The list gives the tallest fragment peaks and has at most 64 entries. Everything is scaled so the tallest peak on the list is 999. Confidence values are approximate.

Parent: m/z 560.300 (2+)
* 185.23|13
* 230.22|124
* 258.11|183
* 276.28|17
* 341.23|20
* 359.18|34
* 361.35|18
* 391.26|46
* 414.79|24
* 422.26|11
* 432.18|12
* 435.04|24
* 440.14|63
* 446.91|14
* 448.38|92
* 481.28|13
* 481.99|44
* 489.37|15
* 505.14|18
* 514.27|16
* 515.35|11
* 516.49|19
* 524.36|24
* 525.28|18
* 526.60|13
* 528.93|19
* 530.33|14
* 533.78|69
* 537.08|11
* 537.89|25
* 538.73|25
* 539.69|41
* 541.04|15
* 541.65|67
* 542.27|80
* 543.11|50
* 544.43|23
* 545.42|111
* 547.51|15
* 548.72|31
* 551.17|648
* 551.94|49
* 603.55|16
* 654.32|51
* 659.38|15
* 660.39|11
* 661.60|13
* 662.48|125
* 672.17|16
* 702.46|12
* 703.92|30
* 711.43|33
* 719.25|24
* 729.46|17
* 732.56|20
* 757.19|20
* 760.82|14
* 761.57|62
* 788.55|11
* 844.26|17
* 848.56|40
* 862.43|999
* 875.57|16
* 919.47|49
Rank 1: [Carbamidomethyl]-TVTVTLGDEK
Conf.: 0.75
Peak labels: 391.26 y3+ +DEK; 448.38 y4+ +G; 662.48 y6+ +TL; 761.57 y7+ +V; 862.43 y8+ +T; 258.11 b2+ +[Carbamidomethyl]-TV; 359.18 b3+ +T; 544.43 y5-NH3+; 654.32 b6-H2O+; 711.43 b7-H2O+; 230.22 a2+; 551.17 precursor-H2O++

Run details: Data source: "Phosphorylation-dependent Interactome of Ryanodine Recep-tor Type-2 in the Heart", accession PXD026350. Source species: Mus musculus. Sample conditions: material: heart ventricle lysate; treatment: anti-RyR2 antibody. Digestion: trypsin. Acquisition: CID on LTQ Orbitrap Discovery. Fragment masses are of low resolution, good to about 0.5 m/z.